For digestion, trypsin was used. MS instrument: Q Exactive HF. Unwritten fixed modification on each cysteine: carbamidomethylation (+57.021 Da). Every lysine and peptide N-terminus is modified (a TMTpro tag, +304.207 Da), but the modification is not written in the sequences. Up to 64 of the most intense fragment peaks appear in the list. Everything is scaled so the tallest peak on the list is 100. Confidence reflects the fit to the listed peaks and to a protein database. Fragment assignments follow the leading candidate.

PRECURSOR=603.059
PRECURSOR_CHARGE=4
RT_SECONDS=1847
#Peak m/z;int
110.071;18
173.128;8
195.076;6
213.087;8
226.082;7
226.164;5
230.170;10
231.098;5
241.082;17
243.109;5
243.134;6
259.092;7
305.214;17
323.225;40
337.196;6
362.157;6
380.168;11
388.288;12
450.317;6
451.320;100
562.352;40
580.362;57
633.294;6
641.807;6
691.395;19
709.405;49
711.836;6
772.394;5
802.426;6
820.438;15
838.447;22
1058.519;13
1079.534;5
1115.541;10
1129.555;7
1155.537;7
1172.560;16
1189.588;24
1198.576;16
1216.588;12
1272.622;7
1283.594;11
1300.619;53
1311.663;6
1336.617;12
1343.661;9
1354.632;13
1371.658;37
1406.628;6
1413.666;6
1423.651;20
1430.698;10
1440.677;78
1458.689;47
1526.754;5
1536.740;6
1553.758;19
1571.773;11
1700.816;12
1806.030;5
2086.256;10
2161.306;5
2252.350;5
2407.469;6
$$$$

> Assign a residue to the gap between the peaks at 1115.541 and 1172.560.
The step is 57.019; glycine (G) has residue mass 57.021 and matches it.

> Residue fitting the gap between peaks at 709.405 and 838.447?
The step is 129.042; glutamate (E) has residue mass 129.043 and matches it.

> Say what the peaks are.
immonium H (110.07), y1^2 (226.16), int. EE-CO (231.10), int. EE-H2O (241.08), int. LE (243.13), int. EE (259.09), tag ion (305.21), y1 (451.32), y2-H2O (562.35), y2 (580.36), b9-H2O^2 (641.81), y3-H2O (691.40), y3 (709.41), y4-H2O (820.44), y4 (838.45), b7 (1115.54), b8-NH3 (1155.54), b8 (1172.56), a9 (1272.62), b9-NH3 (1283.59), b9 (1300.62), a10 (1343.66), b10-NH3 (1354.63), b10 (1371.66), a11 (1430.70), b11-H2O (1440.68), b11 (1458.69), b12-H2O (1553.76), b12 (1571.77), b13 (1700.82)

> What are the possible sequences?
- NQHTDSQGQASLEEEK (99%)

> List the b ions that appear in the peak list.
b7, b8, b9, b10, b11, b12 and b13.